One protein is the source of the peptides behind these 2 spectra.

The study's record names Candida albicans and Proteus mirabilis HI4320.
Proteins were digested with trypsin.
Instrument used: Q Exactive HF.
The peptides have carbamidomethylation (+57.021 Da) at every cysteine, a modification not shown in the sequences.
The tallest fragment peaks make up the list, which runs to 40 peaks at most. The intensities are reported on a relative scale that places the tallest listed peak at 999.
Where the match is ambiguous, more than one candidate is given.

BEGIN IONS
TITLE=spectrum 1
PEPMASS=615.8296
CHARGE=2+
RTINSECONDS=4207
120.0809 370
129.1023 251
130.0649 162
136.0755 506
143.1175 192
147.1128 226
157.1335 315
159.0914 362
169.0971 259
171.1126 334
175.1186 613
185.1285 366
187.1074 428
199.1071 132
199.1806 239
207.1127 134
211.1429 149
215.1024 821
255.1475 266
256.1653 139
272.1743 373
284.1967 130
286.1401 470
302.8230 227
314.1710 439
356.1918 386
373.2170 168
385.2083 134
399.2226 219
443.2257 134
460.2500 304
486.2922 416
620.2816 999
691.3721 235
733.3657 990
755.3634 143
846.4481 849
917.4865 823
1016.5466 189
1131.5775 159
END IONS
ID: VDVALLCSPTR
How sure: 0.99
Identified fragments: 143.1175 internal VA-CO, 157.1335 internal AL-CO, 171.1126 internal VA, 175.1186 y1, 185.1285 internal AL, 187.1074 a2, 199.1071 internal PT, 215.1024 b2, 284.1967 internal VAL, 286.1401 internal DVA, 314.1710 b3, 356.1918 y3-NH3, 373.2170 y3, 385.2083 b4, 399.2226 internal DVAL, 443.2257 y4-NH3, 460.2500 y4, 620.2816 y5, 733.3657 y6, 846.4481 y7, 917.4865 y8, 1016.5466 y9, 1131.5775 y10

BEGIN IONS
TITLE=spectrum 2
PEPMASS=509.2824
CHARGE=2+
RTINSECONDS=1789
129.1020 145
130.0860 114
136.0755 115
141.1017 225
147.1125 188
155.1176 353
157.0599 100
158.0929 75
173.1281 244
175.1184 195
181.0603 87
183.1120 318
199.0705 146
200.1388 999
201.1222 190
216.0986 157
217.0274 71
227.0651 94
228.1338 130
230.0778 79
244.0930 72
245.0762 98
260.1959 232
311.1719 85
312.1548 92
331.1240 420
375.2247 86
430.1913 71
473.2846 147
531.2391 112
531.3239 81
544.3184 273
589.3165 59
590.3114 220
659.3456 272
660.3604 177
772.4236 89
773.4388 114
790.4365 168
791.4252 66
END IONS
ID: NITVTNDIK
How sure: 0.99
Identified fragments: 129.1020 y1-H2O, 130.0860 y1-NH3, 147.1125 y1, 200.1388 a2, 228.1338 b2, 260.1959 y2, 311.1719 b3-H2O, 312.1548 b3-NH3, 331.1240 internal TND, 375.2247 y3, 430.1913 internal VTND, 590.3114 y5, 772.4236 y7-H2O, 790.4365 y7

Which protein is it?
Meso-diaminopimelate D-dehydrogenase (PMI0150, B4EU88, Proteus mirabilis).

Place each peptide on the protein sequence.
NITVTNDIK (48-56), VDVALLCSPTR (61-71).

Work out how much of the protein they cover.
The peptides include 20 of the 299 residues of the protein (7%).